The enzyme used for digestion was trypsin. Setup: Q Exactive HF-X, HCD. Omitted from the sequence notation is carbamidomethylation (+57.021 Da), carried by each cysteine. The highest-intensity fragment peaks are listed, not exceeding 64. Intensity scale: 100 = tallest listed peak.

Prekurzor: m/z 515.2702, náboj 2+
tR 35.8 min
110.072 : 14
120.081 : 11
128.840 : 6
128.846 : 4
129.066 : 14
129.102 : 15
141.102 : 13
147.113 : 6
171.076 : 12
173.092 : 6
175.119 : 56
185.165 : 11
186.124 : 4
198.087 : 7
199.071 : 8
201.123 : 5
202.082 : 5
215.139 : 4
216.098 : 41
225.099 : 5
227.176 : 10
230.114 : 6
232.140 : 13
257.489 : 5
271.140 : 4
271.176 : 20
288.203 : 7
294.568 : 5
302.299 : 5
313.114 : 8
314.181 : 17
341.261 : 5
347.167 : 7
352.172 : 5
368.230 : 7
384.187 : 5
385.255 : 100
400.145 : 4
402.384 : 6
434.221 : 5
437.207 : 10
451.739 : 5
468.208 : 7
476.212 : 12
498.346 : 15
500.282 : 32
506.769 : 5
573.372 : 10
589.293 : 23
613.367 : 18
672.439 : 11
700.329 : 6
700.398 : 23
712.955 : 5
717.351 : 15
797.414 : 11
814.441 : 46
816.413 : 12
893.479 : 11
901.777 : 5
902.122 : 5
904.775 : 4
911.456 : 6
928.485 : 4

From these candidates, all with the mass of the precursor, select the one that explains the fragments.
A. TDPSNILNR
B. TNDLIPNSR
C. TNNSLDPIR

Candidate C: TNNSLDPIR. Matched b and y ions by option: 2 for A, 4 for B and 9 for C.

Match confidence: high
Annotation: 175.119 y1; 288.203 y2; 385.255 y3; 500.282 y4; 613.367 y5; 700.398 y6; 814.441 y7; 928.485 y8; 216.098 b2; 271.176 y2-NH3; 368.230 y3-NH3; 797.414 y7-NH3; 911.456 y8-NH3; 198.087 b2-H2O; 199.071 b2-NH3; 313.114 b3-NH3; 400.145 b4-NH3; 201.123 int SL; 202.082 int NS